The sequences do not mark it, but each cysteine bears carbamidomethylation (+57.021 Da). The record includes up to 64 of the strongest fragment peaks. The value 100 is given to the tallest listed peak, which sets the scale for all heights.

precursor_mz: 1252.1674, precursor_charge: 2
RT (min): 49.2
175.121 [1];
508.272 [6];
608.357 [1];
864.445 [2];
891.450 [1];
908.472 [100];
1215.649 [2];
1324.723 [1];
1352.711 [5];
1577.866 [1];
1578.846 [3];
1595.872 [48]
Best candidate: LHGWAGTGKNFVSQIVAENLHPK
Confidence: 60%
Also possible: other [40%]
Labelled peaks:
608.357,y(5)
1595.872,y(14)
908.472,b(9)
1577.866,y(14)-H2O
891.450,b(9)-NH3
1578.846,b(15)-H2O

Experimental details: Organism of origin: Homo sapiens. Ion dissociation was performed by HCD.